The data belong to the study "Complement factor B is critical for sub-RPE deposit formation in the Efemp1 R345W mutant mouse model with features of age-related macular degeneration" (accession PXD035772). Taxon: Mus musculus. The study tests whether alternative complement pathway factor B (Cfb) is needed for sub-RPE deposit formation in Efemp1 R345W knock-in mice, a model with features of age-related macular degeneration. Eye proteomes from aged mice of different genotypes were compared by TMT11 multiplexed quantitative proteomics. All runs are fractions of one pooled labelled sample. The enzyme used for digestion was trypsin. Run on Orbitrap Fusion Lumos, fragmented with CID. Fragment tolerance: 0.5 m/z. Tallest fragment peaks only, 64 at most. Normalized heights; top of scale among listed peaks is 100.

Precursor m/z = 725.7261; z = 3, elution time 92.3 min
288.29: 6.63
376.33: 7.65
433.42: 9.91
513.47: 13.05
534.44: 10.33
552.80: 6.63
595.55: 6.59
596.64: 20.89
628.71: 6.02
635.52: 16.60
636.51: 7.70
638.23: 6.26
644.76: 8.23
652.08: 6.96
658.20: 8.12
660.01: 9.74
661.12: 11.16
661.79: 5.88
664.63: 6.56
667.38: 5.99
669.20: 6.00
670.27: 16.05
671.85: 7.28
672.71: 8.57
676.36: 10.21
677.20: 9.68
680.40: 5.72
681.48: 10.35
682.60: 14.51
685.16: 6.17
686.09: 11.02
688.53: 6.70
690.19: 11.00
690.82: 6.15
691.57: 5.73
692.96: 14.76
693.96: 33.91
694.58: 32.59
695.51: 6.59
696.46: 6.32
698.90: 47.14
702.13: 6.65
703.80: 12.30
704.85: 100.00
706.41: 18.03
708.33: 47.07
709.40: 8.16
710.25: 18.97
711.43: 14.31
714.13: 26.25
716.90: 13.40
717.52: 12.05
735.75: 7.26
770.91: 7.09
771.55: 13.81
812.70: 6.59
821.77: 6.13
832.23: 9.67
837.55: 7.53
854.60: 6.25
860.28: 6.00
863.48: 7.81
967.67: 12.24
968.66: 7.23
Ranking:
1. [+229.1629]-GLIPAGTQHSM[+15.9949]MATTGK[+229.1629] [likely]
2. [+229.1629]-GLIPAGTQHSMM[+15.9949]ATTGK[+229.1629] [long shot]
Same sequence; the site is what is uncertain.
Protein: Protein PRRC2C (Prrc2c, Q3TLH4) | Location: 2590-2606 | Species: Mus musculus | Neutral mass: 2174.156 Da
What each peak is for the leading candidate: 376.33 [y1]; 433.42 [y2]; 513.47 [b3]; 534.44 [y3]; 552.80 [b9++]; 596.64 [b10++]; 635.52 [y4]; 636.51 [y4 iso1]; 660.01 [y10-H2O++]; 661.12 [b11-H2O++]; 670.27 [b11++]; 681.48 [b5]; 688.53 [y5-H2O]; 706.41 [y5]; 770.91 [b13++]; 832.23 [y14++]; 837.55 [y6]; 967.67 [b8]; 968.66 [b8 iso1]